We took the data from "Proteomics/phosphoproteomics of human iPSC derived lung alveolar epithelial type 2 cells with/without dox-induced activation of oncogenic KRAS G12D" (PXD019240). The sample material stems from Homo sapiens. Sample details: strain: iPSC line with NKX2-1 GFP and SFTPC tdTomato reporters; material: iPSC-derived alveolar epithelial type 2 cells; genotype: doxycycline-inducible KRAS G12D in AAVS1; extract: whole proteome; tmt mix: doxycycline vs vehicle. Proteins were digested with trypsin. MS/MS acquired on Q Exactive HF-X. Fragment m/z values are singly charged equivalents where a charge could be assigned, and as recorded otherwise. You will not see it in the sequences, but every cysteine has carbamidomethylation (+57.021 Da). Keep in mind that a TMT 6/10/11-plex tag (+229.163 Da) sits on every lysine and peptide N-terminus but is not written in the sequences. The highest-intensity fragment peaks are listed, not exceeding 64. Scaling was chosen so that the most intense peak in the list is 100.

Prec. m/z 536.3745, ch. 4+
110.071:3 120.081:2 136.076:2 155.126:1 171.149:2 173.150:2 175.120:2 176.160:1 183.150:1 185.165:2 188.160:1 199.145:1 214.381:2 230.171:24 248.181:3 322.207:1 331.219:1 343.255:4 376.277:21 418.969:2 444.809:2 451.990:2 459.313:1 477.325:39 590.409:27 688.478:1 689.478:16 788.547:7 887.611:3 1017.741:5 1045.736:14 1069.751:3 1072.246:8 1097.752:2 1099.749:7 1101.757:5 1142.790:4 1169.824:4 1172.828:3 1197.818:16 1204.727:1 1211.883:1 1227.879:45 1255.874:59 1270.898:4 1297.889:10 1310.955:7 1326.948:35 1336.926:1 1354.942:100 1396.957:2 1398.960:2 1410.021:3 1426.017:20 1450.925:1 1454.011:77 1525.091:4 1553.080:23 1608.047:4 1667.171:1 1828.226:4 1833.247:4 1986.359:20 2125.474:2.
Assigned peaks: [(376.277, "y1"), (477.325, "y2"), (590.409, "y3"), (689.478, "y4"), (788.547, "y5"), (887.611, "y6"), (1097.752, "y8"), (331.219, "b1"), (688.478, "b2"), (1045.736, "b3"), (1142.790, "b4"), (1255.874, "b5"), (1354.942, "b6"), (1454.011, "b7"), (1553.080, "b8"), (459.313, "y2-H2O"), (1336.926, "b6-H2O"), (1017.741, "a3"), (1227.879, "a5"), (1326.948, "a6"), (1426.017, "a7"), (1525.091, "a8"), (171.149, "int(VV-CO)"), (199.145, "int(VV)"), (230.171, "whole tag")]
Peptide candidates:
1) TKKPIVVVLTK, 0.99
Elemental formula: C90[13C]16H188N18[15N]4O22
Calculated monoisotopic mass: 2141.4687 Da
Mass error: +0.1 ppm
Cleavages seen: 10 of 10
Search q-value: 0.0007
Source protein: Rho GTPase-activating protein 35 (ARHGAP35, Q9NRY4)
Order not fixed by the main ion series: none